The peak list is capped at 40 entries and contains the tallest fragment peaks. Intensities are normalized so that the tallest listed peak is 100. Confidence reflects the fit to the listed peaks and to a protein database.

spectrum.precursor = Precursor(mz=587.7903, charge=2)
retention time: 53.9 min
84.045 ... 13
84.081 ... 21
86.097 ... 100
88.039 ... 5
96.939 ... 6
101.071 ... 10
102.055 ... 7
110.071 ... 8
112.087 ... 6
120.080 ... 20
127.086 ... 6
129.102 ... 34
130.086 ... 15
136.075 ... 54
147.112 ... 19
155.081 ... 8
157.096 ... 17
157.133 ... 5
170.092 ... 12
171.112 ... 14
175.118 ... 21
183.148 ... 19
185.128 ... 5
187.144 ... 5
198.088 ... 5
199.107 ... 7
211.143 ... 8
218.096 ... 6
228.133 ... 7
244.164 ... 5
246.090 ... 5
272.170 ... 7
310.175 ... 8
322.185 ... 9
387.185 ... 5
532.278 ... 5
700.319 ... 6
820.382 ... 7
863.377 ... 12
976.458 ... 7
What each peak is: 84.045 = imm E-H2O | 84.081 = imm K-NH3 | 86.097 = imm L/I | 102.055 = imm E | 120.080 = imm F | 129.102 = y1-H2O+ | 130.086 = y1-NH3+ | 136.075 = imm Y | 147.112 = y1+ | 171.112 = a2+ | 183.148 = int PL-CO | 199.107 = b2+ | 211.143 = int PL | 310.175 = y2+
Candidate sequences:
* TPLYNEFYK	very high
Formula: C57H79N11O16; Theoretical neutral mass: 1173.5706 Da; Precursor mass error: -3.9 ppm; Protein match: HTH luxR-type domain-containing protein (NITMOv2_1813, A0A0K2GBB2); Species: Nitrospira moscoviensis; Neutral mass: 1173.566 Da; Stretches of unproven order: T1-P2, L3-F7

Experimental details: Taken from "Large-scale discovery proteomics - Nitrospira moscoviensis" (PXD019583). Source species: Nitrospira moscoviensis. Experimental condition: run type: fraction series; strain: M-1; genome: NZ_CP011801.1; material: cells; medium: NOB mineral salts medium with nitrite; setting: membrane bioreactor, steady state; extract: soluble protein fraction, high pH reversed-phase fractionated; fraction: high pH fraction 3. Proteins were digested with trypsin. Run on Q Exactive.